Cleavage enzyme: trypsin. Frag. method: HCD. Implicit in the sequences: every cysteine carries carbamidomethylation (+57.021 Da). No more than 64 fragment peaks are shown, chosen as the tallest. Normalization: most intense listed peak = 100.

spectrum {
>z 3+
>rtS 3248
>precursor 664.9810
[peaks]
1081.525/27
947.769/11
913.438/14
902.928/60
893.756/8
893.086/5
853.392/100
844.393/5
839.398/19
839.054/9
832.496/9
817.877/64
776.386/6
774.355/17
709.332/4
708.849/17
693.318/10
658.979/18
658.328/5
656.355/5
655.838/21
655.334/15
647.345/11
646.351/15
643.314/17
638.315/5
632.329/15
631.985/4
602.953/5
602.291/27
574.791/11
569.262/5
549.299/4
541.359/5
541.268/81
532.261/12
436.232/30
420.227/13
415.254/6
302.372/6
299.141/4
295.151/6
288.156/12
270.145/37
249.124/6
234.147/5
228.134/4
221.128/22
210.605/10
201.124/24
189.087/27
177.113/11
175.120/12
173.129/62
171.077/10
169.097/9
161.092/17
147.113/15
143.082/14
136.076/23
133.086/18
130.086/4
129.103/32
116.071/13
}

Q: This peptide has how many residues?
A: The peptide is 17 residues long.

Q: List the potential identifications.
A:
1. STVASMMHRQETVDCLK (confidence 99%)

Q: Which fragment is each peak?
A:
  129.103 y1-H2O
  130.086 y1-NH3
  147.113 y1
  161.092 a2
  171.077 b2-H2O
  189.087 b2
  270.145 b3-H2O
  288.156 b3
  420.227 y3
  569.262 y14 3+
  574.791 y9 2+
  602.291 y15 3+
  643.314 y10 2+
  658.979 precursor-H2O 3+
  774.355 y12 2+
  817.877 y13 2+
  844.393 y14-H2O 2+
  853.392 y14 2+
  902.928 y15 2+